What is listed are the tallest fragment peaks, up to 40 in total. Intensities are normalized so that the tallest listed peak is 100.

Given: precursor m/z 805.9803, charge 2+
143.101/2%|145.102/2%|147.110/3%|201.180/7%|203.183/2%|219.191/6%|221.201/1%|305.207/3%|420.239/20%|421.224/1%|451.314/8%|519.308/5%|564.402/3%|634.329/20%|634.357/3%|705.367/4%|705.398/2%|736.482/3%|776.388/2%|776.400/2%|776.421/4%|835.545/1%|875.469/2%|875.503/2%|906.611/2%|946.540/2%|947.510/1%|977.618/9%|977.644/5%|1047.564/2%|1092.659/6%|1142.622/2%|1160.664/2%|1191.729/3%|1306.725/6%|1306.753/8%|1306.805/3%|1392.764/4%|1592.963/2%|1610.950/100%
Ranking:
- (itraq8)-DVN(deam)AAVATIK(itraq8)	0.99
Mass error: -2.5 ppm
Residues whose order the peaks leave open: A7-T8
Fragment matches:
143.101/2% <?>|145.102/2% <?>|147.110/3% <?>|201.180/7% <?>|203.183/2% <?>|219.191/6% <?>|221.201/1% <?>|305.207/3% <?>|420.239/20% <b1+>|421.224/1% <?>|451.314/8% <y1+>|519.308/5% <b2+>|564.402/3% <y2+>|634.329/20% <b3+>|634.357/3% <?>|705.367/4% <b4+>|705.398/2% <?>|736.482/3% <y4+>|776.388/2% <?>|776.400/2% <b5+>|776.421/4% <?>|835.545/1% <y5+>|875.469/2% <b6+>|875.503/2% <?>|906.611/2% <?>|946.540/2% <?>|947.510/1% <?>|977.618/9% <y7+>|977.644/5% <?>|1047.564/2% <b8+>|1092.659/6% <y8+>|1142.622/2% <b9-H2O+>|1160.664/2% <b9+>|1191.729/3% <y9+>|1306.725/6% <?>|1306.753/8% <?>|1306.805/3% <?>|1392.764/4% <?>|1592.963/2% <?>|1610.950/100% <p+>

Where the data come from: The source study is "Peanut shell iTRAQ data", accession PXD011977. Sample from Arachis hypogaea. Conditions of this sample: run type: fraction series; material: shell; extract: high-pH reversed-phase peptide fraction; itraq channels: mixed treatment conditions. Digestion of the proteins employed trypsin. The mass spectrometer used for acquisition was TripleTOF 5600.